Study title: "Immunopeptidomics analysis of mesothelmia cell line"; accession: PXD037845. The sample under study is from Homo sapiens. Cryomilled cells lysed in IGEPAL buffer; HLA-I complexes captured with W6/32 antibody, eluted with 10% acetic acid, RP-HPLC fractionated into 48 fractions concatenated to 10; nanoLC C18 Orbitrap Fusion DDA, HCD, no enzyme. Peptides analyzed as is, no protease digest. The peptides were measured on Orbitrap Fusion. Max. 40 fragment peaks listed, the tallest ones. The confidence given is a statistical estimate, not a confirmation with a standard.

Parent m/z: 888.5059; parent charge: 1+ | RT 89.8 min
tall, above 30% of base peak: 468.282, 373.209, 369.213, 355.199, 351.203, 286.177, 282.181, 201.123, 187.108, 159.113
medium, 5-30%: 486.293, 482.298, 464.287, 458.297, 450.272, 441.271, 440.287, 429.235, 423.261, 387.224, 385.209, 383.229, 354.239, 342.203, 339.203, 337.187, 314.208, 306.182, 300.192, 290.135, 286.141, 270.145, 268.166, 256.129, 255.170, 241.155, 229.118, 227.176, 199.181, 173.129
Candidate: SVVSLLDGV 99%
Formula: C39H69N9O14; Theoretical neutral mass: 887.4964 Da; Bond coverage: 5 of 8; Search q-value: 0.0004; Protein: E3 ubiquitin-protein transferase MAEA (MAEA, Q7L5Y9); Residues: 66-74; Precursor neutral mass: 887.499 Da; Order taken from the database: S1-V2, D7-V9
Peak annotations: y3 290.135 | b2 187.108 | b3 286.177 | b4 373.209 | b5 486.293 | y4-H2O 385.209 | b4-H2O 355.199 | b5-H2O 468.282 | a2 159.113 | a5 458.297 | int(SL-CO) 173.129 | int(LL-CO) 199.181 | int(SL) 201.123 | int(LL) 227.176 | int(LD) 229.118 | int(VSL-H2O) 282.181 | int(LDG) 286.141 | int(VSL) 300.192 | int(SLL) 314.208 | int(LLD) 342.203 | int(SLLD) 429.235